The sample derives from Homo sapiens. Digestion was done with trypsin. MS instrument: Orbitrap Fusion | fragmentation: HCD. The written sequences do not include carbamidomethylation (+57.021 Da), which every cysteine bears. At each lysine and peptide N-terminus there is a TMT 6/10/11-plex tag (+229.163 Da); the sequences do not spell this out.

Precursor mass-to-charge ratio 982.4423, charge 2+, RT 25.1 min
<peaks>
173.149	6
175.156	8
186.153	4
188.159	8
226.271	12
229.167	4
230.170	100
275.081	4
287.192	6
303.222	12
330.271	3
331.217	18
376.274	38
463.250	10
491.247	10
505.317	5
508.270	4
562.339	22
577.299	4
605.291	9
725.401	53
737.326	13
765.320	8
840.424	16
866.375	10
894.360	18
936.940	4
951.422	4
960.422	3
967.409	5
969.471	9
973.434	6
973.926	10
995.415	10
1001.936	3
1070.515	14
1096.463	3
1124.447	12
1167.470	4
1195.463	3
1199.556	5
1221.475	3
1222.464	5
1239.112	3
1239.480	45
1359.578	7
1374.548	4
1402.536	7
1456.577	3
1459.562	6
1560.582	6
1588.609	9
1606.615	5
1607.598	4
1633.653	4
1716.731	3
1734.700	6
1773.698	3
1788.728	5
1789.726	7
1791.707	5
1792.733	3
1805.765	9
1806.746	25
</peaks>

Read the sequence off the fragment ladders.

The 2+ precursor at m/z 982.4423 corresponds to a neutral mass of 1962.870 Da.

We read the y series from the C-terminus, starting from water plus a proton (19.018):
y1 376.274: +357.256 = K(+229.16)
y2 505.317: +129.043 = E
y3 562.339: +57.022 = G
y4 725.401: +163.062 = Y
y5 840.424: +115.023 = D
y6 969.471: +129.047 = E
y7 1070.515: +101.044 = T
y8 1199.556: +129.041 = E
y9 1359.578: +160.022 = C(+57.02)
y11 1633.653: +274.075 = perhaps C(+57.02) + N (order unknown)
Spacing between the final y ion and MH+: 330.22 = T with the terminal +229.16

From the N-terminus, the b series, with one proton (1.007) as its origin:
b1 331.217: +330.210 = T with the terminal +229.16
b2 491.247: +160.030 = C(+57.02)
b3 605.291: +114.044 = N
b4 765.320: +160.029 = C(+57.02)
b5 894.360: +129.040 = E
b6 995.415: +101.055 = T
b7 1124.447: +129.032 = E
b8 1239.480: +115.033 = D
b9 1402.536: +163.056 = Y
b10 1459.562: +57.026 = G
b11 1588.609: +129.047 = E
End of the b ladder to MH+ - H2O: 357.26 = K(+229.16)

The spectrum is assigned to TCNCETEDYGEK, calculated mass 1962.870 Da.

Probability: 99%
Marked peaks:
ion	m/z
tag ion	230.170
y4	725.401
b8	1239.480
y1	376.274
y3	562.339
b1	331.217
b5	894.360
y5	840.424
y7	1070.515
y10++	737.326
a1	303.222
b7	1124.447
b2	491.247
precursor-NH3++	973.926
a2	463.250
b6	995.415
b11	1588.609
b3	605.291
y6	969.471
b4	765.320
y9	1359.578
b9	1402.536
precursor-H2O++	973.434
b10	1459.562
y2	505.317
y8	1199.556
a6	967.409
b8-NH3	1222.464
int. CN	275.081
y11	1633.653
a3	577.299
a9	1374.548
a7	1096.463
b8-H2O	1221.475